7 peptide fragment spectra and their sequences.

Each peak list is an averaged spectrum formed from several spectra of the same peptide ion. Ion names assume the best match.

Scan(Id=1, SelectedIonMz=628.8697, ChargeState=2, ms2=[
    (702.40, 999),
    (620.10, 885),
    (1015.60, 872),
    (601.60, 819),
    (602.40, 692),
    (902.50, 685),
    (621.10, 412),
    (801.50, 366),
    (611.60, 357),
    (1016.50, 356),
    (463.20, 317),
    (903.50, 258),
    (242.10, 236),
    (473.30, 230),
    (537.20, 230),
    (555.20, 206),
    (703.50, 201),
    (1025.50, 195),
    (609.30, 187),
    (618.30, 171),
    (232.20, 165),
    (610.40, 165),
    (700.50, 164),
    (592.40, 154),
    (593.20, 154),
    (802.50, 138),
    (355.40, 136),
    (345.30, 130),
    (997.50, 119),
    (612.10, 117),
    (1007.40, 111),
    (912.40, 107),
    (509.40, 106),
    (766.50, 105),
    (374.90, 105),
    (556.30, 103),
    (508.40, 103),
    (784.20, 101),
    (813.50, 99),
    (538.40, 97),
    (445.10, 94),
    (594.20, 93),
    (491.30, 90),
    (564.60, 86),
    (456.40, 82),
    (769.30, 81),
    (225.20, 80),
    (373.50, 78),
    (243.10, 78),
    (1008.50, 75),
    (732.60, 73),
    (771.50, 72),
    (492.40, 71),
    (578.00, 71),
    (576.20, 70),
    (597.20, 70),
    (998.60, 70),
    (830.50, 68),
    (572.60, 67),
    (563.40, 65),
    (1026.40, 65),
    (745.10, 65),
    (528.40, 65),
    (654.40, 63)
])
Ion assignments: 232.20: y2 +GR, 345.30: y3 +L, 473.30: y4 +Q, 702.40: y6 +TQ, 801.50: y7 +V, 902.50: y8 +T, 1015.60: y9 +L, 508.40: y9^2+, 572.60: y10^2+ +Q, 242.10: b2 +LQ, 456.40: b4 +LT, 912.40: b8, 1025.50: b9 +L, 563.40: y10-H2O^2+, 225.20: b2-NH3, 766.50: b7-H2O, 620.10: parent-H2O^2+, 703.50: y6 iso1, 802.50: y7 iso1, 903.50: y8 iso1, 1016.50: y9 iso1, 1026.40: b9 iso1
Interpretation: LQLTVTQQLGR (0.99)
Explained intensity: 49%
From protein: Outer membrane usher protein FimD (fimD, P30130)
Protein's organism: Escherichia coli

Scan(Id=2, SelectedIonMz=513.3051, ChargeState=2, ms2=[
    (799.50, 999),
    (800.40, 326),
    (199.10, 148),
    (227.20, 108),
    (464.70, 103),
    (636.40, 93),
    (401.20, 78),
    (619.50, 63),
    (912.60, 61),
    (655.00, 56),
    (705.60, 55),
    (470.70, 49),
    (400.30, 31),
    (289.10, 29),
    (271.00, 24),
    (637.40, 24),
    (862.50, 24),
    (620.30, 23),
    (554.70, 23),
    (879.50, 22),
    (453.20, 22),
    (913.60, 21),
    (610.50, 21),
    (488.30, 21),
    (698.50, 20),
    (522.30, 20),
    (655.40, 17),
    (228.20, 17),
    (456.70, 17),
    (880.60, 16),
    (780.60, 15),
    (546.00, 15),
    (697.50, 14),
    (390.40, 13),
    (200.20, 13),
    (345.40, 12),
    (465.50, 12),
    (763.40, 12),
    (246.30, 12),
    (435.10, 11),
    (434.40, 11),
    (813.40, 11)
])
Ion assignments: 636.40: y5, 799.50: y6 +Y, 400.30: y6^2+, 912.60: y7 +L, 227.20: b2 +LL, 879.50: b7, 619.50: y5-NH3, 862.50: b7-NH3, 199.10: a2, 637.40: y5 iso1, 800.40: y6 iso1, 913.60: y7 iso1
Interpretation: LLYNYLVK (0.99)
Explained intensity: 72%
From protein: Cardiolipin synthase B (clsB, P0AA84)
Protein's organism: Escherichia coli

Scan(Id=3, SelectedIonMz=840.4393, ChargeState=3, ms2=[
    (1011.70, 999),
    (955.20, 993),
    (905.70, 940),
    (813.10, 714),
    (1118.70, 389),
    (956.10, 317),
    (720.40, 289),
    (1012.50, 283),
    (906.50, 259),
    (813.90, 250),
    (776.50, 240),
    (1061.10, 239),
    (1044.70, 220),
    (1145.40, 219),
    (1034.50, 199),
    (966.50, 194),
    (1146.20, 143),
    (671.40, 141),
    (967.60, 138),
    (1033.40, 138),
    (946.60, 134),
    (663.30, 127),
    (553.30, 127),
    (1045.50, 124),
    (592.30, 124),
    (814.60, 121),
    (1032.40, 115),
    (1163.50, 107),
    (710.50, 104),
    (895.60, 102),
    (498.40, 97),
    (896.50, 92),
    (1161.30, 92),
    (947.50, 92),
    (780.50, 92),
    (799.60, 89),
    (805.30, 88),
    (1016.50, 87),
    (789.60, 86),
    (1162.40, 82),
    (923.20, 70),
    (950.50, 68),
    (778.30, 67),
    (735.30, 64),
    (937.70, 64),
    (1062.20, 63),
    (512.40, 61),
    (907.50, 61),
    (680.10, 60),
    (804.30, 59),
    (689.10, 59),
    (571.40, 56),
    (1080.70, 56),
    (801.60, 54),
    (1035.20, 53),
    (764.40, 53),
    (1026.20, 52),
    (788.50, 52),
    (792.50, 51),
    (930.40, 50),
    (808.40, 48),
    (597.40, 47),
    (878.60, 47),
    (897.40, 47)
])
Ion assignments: 553.30: y5, 720.40: y15^2+, 813.10: y17^2+ +AN, 905.70: y19^2+ +NA, 955.20: y20^2+ +V, 1011.70: y21^2+ +I, 1061.10: y22^2+ +V, 1118.70: y23^2+ +D, 710.50: b7, 895.60: b9 +NA, 966.50: b10 +A, 1080.70: b11 +N, 498.40: b5 or y11^2+, 967.60: b10 iso1
Interpretation: LAVDVIVNAANPSLM[+15.9949]GGGGVDGAIHR (0.90)
Explained intensity: 50%
From protein: O-acetyl-ADP-ribose deacetylase (ymdB, P0A8D6)
Protein's organism: Escherichia coli

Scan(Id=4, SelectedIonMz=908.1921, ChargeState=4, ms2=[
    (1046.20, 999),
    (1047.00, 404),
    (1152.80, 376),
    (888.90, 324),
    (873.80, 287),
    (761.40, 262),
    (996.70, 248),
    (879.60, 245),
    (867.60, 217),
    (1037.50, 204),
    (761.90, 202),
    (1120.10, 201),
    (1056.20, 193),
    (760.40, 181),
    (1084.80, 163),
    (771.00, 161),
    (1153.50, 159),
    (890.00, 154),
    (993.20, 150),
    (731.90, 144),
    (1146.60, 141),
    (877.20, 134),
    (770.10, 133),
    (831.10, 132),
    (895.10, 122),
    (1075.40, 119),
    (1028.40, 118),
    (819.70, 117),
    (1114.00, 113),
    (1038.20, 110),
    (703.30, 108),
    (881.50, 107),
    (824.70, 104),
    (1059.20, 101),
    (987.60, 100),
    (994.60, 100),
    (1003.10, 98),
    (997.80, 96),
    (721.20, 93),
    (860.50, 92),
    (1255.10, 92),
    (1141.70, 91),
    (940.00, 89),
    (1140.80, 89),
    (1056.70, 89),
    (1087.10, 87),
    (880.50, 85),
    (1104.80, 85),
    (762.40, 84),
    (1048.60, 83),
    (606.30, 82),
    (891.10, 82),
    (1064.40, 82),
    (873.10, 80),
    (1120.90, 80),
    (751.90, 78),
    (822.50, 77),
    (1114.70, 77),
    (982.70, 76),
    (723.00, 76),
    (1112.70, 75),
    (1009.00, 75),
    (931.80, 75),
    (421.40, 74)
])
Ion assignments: 421.40: y3 +FVR, 606.30: y5 +GQ, 822.50: y7 +DT, 879.60: y8 +G, 731.90: y14^2+, 760.40: y15^2+ +G, 860.50: y17^2+ +AE, 888.90: y18^2+ +G, 996.70: y20^2+ +NT, 1046.20: y21^2+ +V, 877.20: b17^2+, 1056.20: b21^2+, 1084.80: b22^2+ +G, 982.70: b20-H2O^2+, 1152.80: b24-H2O^2+, 880.50: y8 iso1
Interpretation: GWQVVKPGTVATDTVVNTGAEGGPDAENGDTGQFVR (0.90)
Explained intensity: 37%
From protein: Antigen 43 (flu, P39180)
Protein's organism: Escherichia coli

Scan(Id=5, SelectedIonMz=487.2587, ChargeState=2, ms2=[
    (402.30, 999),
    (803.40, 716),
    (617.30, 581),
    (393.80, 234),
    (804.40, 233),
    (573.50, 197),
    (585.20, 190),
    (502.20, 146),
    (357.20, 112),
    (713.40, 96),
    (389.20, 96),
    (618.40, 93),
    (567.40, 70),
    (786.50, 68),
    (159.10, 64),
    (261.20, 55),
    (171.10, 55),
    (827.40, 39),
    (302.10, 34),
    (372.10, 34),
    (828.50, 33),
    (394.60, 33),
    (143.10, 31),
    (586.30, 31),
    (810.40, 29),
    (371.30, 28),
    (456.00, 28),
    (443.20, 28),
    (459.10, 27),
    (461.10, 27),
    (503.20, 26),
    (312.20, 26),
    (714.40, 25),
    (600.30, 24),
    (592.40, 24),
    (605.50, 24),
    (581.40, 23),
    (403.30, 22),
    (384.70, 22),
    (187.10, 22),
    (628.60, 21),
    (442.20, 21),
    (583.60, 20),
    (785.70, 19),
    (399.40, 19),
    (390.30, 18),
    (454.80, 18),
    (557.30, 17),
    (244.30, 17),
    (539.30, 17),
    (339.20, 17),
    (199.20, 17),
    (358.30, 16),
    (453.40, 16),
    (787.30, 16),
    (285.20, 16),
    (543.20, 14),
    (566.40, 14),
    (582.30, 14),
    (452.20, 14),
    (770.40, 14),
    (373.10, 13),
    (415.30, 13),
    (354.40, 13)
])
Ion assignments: 261.20: y2 +NK, 389.20: y3 +Q, 502.20: y4 +L, 617.30: y5 +D, 803.40: y6 +W, 402.30: y6^2+, 171.10: b2 +GL, 357.20: b3 +W, 585.20: b5 +DL, 713.40: b6 +Q, 827.40: b7 +N, 372.10: y3-NH3, 600.30: y5-NH3, 567.40: b5-H2O, 810.40: b7-NH3, 143.10: a2, 159.10: imm W, 358.30: b3 iso1, 390.30: y3 iso1, 503.20: y4 iso1, 586.30: b5 iso1, 618.40: y5 iso1, 714.40: b6 iso1, 804.40: y6 iso1
Interpretation: GLWDLQNK (0.99)
Explained intensity: 75%
From protein: Curli production assembly/transport component CsgG (csgG, P0AEA2)
Protein's organism: Escherichia coli

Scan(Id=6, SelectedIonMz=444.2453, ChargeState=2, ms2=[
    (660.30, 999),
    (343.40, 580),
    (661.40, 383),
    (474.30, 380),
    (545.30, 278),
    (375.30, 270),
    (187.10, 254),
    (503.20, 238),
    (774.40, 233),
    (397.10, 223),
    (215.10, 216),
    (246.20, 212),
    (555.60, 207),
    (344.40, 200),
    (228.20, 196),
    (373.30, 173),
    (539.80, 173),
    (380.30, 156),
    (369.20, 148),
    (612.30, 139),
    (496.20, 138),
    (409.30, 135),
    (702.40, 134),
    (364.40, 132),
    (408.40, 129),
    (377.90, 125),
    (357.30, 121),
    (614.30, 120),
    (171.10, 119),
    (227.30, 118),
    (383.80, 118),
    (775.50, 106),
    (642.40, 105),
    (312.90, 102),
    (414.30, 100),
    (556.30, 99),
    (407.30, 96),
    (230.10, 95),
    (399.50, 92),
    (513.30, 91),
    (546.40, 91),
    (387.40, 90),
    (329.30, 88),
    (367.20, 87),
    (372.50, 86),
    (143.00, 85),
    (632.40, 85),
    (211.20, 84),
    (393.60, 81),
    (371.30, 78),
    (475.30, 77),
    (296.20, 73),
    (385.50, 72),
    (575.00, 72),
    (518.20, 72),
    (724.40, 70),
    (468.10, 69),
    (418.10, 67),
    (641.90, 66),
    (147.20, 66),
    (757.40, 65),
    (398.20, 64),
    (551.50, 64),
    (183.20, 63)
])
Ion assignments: 147.20: y1 +K, 246.20: y2 +V, 375.30: y3 +E, 474.30: y4 +V, 545.30: y5 +A, 660.30: y6 +D, 774.40: y7 +N, 414.30: b4, 513.30: b5 +V, 757.40: y7-NH3, 211.20: b2-NH3, 724.40: b7-NH3, 228.20: b2 or y2-H2O, 642.40: b6 or y6-H2O, 475.30: y4 iso1, 546.40: y5 iso1, 661.40: y6 iso1, 775.50: y7 iso1
Interpretation: LNDAVEVK (0.99)
Explained intensity: 39%
From protein: Large ribosomal subunit protein uL6 (rplF, P0AG55)
Protein's organism: Escherichia coli

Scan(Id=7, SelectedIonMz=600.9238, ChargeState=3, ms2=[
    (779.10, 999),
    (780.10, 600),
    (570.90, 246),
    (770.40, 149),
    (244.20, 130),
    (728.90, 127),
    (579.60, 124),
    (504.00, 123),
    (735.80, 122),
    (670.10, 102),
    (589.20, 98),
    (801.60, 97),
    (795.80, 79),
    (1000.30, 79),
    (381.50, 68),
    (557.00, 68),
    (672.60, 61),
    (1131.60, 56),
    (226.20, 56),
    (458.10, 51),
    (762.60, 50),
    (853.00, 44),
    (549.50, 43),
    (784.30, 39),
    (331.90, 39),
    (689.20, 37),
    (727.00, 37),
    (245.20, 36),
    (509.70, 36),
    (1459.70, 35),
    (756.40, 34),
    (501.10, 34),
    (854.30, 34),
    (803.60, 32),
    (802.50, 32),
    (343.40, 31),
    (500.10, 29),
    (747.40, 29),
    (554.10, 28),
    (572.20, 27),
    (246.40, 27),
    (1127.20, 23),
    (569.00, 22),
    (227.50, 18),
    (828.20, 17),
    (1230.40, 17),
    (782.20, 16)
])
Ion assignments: 244.20: y2 +PK, 570.90: y5 +NNV, 670.10: y6 +V, 801.60: y7 +M, 735.80: y13^2+, 331.90: b3 +M[+15.9949]AI, 853.00: b8, 1000.30: b9 +M[+15.9949], 1230.40: b11 +MV, 672.60: b12^2+ +N, 779.10: b14^2+ +NV, 554.10: y5-NH3, 784.30: y7-NH3, 557.00: b10-H2O^2+, 770.40: b14-H2O^2+, 802.50: y7 iso1
Interpretation: M[+15.9949]AIC[+57.0215]GSC[+57.0215]GM[+15.9949]MVNNVPK (0.98)
Explained intensity: 53%
From protein: Fumarate reductase iron-sulfur subunit (frdB, P0AC47)
Protein's organism: Escherichia coli

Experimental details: The sample is from Escherichia coli. The method of fragmentation was CID. Low-resolution MS/MS; allow 0.5 m/z on fragment masses.